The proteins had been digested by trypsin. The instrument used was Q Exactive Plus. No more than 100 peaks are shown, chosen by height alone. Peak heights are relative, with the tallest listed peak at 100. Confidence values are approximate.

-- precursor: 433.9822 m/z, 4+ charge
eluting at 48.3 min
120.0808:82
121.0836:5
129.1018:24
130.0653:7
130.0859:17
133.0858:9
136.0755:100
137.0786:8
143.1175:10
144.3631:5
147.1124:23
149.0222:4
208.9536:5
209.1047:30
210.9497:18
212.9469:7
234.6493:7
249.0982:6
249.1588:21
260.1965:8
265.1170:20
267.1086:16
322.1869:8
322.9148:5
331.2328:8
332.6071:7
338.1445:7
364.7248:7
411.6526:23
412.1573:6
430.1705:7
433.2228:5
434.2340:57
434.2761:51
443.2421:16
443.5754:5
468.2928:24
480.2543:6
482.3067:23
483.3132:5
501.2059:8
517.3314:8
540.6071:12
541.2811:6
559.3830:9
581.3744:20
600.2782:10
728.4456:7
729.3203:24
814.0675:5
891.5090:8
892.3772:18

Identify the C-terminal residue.
K (lysine).

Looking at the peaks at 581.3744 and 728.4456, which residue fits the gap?
The spacing of 147.0712 matches phenylalanine (F), whose residue mass is 147.0684.

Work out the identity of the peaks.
{"120.0808": "Imm-F", "121.0836": "Imm-F 13C", "129.1018": "y1-18", "130.0859": "y1-17", "136.0755": "Imm-Y", "137.0786": "Imm-Y 13C", "147.1124": "y1", "209.1047": "int(HA)", "234.6493": "y4^2+", "249.0982": "int(EH-18)", "249.1588": "a2", "260.1965": "y2", "267.1086": "int(EH)", "322.1869": "int(LHA)", "331.2328": "y3", "338.1445": "int(EHA)", "364.7248": "y6^2+", "412.1573": "int(YEH-18)", "430.1705": "int(YEH)", "443.2421": "y11^3+", "443.5754": "y11^3+ 13C", "468.2928": "y4", "501.2059": "int(YEHA)", "540.6071": "y13^3+", "581.3744": "y5", "728.4456": "y6", "891.5090": "y7"}

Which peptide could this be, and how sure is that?
LYEHAVEYFLHAIK
Assignment confidence: 99%
Not ruled out: -

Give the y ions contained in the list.
y1, y2, y3, y4, y5, y6, y7, y11 and y13.

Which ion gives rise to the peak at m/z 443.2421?
That's y11^3+ at m/z 443.2421, in other words the last 11 residues (HAVEYFLHAIK), charge 3+.

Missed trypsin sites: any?
None.

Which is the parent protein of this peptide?
vesicle-fusing ATPase (NEZAVI_LOCUS1624, A0A9P0GY42), residues 32 to 45.